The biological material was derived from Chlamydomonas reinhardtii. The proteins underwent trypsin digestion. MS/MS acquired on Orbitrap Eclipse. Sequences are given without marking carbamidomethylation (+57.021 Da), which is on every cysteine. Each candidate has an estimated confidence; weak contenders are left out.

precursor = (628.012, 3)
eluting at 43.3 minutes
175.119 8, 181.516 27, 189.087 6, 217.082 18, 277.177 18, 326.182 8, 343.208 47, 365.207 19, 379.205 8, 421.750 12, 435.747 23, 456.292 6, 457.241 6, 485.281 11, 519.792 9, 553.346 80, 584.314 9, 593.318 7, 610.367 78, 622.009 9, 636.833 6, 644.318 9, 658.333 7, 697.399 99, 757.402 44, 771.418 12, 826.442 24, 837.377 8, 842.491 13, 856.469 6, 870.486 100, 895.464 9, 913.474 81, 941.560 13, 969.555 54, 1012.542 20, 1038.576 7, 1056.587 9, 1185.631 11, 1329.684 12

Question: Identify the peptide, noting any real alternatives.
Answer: VLRDCLLVSESGPLPAR
Reliability: 0.99

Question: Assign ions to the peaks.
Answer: 175.119 -> y1 | 189.087 -> internal SE-CO | 217.082 -> internal SE | 277.177 -> y5 2+ | 326.182 -> y3-NH3 | 343.208 -> y3 | 379.205 -> b6 2+ | 435.747 -> b7 2+ | 456.292 -> y4 | 457.241 -> y9 2+ | 485.281 -> b8 2+ | 519.792 -> b9-H2O 2+ | 553.346 -> y5 | 584.314 -> b10-H2O 2+ | 593.318 -> b10 2+ | 610.367 -> y6 | 622.009 -> prec-H2O 3+ | 636.833 -> b11 2+ | 644.318 -> b5 | 697.399 -> y7 | 757.402 -> b6 | 826.442 -> y8 | 842.491 -> a7 | 870.486 -> b7 | 895.464 -> y9-H2O | 913.474 -> y9 | 941.560 -> a8 | 969.555 -> b8 | 1012.542 -> y10 | 1038.576 -> b9-H2O | 1056.587 -> b9 | 1185.631 -> b10 | 1329.684 -> b12

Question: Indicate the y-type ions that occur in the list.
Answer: y1, y3, y4, y5, y6, y7, y8, y9 and y10.

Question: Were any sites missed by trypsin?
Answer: The count is 1, after R3.

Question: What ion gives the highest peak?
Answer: The identity of the m/z 870.486 peak is b7: the first 7 residues (VLRDCLL), charge 1+.

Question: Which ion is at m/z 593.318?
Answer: m/z 593.318 represents b10 2+, namely the first 10 residues (VLRDCLLVSE), charge 2+.